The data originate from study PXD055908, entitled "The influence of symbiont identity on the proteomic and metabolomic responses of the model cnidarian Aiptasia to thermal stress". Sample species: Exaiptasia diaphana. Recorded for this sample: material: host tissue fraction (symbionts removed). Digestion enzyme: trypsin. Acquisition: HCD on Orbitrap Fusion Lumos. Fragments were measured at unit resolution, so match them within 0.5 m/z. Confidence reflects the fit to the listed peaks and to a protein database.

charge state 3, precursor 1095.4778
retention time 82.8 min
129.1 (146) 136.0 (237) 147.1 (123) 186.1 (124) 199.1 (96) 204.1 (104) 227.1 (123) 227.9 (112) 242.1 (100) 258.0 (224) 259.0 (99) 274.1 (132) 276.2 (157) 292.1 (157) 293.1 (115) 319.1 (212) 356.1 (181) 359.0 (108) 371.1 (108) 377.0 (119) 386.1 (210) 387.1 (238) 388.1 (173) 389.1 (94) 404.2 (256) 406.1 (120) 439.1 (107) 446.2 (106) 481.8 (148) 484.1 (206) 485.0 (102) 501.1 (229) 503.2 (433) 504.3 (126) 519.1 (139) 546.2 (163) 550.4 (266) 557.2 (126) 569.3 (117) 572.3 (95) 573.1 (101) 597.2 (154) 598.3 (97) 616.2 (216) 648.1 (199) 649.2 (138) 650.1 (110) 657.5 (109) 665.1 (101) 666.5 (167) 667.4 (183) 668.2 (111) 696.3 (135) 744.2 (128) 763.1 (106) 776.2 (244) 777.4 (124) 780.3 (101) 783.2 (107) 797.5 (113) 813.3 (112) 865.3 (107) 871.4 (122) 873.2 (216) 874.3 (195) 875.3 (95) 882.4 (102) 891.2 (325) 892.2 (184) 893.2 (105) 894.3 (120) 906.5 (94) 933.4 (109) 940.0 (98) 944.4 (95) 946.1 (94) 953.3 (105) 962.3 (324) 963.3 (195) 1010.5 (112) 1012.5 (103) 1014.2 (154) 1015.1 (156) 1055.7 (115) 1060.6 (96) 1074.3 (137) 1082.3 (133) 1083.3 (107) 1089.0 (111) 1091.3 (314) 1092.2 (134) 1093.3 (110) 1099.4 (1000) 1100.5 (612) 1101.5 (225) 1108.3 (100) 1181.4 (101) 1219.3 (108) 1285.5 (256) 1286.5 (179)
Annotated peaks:
y1 +K	147.1
y2 +E	276.2
y3 +Q	404.2
y4 +V	503.2
y5 +I	616.2
y6 +Q	744.2
y9 +PEE	1099.4
y11 +GE	1285.5
b4	519.1
b5 +E	648.1
b6 +Q	776.2
b7 +D	891.2
b8 +A	962.3
b9 +E	1091.3
b10 +Q	1219.3
y2-H2O	258.0
y3-NH3	387.1
b4-H2O	501.1
b9-NH3	1074.3
b7-H2O or y7	873.2
imm. Y	136.0
y4 13C	504.3
b6 13C	777.4
b7 13C	892.2
b8 13C	963.3
b9 13C	1092.2
y9 13C	1100.5
y11 13C	1286.5
Call: [+57.0215]-C[+57.0215]TSLEQDAEQLC[+57.0215]SEYQGEPEEQIVQEK
Confidence: 70%
Neutral mass: 3283.412 Da